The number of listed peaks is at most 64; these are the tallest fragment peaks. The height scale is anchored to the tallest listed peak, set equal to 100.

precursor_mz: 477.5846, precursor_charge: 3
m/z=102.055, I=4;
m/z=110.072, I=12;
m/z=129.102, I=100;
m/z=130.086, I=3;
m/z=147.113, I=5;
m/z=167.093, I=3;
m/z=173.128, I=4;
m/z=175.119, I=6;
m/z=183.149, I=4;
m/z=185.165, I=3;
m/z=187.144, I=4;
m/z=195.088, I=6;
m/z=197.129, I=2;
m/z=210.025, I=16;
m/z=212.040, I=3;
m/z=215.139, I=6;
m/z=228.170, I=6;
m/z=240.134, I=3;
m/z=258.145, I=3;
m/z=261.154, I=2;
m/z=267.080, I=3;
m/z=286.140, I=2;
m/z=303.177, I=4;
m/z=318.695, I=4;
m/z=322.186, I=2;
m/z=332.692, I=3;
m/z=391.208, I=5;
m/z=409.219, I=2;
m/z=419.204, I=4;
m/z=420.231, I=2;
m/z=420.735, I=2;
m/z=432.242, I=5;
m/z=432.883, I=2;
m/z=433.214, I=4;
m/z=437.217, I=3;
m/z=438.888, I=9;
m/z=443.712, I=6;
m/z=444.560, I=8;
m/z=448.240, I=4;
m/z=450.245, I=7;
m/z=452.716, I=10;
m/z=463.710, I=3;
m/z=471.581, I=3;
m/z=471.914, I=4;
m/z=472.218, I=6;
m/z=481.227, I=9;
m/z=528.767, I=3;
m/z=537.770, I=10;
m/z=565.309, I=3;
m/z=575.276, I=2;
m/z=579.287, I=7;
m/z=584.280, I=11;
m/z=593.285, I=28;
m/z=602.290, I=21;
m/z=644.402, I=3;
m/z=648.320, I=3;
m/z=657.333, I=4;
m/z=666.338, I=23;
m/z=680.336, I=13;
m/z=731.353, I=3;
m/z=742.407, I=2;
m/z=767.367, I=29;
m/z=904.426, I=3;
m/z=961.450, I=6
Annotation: 175.12 = y1 +R; 322.19 = y2 +F; 450.25 = y3 +Q; 579.29 = y4 +Q(deam); 680.34 = y5 +T; 767.37 = y6 +S; 904.43 = y7 +H; 452.72 = y7++; 961.45 = y8 +G; 481.23 = y8++; 537.77 = y9++ +L; 602.29 = y10++ +E; 666.34 = y11++ +K; 444.56 = y11+++; 228.17 = b2 +VK; 332.69 = b6++; 443.71 = y7-H2O++; 472.22 = y8-H2O++; 528.77 = y9-H2O++; 593.29 = y10-H2O++; 657.33 = y11-H2O++; 471.58 = prec-H2O+++; 167.09 = int(GH-CO); 195.09 = int(GH); 240.13 = int(KE-H2O); 258.15 = int(KE); 437.22 = int(ELGH); 102.06 = E immonium; 110.07 = H immonium; 471.91 = prec-H2O+++ M+1
Candidate sequences: {"VKELGHSTQ(deam)QFR": 0.98}
Molecular formula: C62H99N19O20 | Calculated monoisotopic mass: 1429.7314 Da | Matched intensity: 51% | Taxon: Homo sapiens | Neutral mass: 1429.732 Da

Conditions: The sample was prepared from Homo sapiens. The sample: strain: HUVEC; material: endothelial cell lysate immunoprecipitate; genotype: p130Cas 15F mutant overexpression; treatment: VEGF; time: 60 min; extract: p130Cas IP; method: nanoLC-MS/MS Q Exactive, label-free DDA. Digestion: trypsin. Precursors were fragmented using HCD.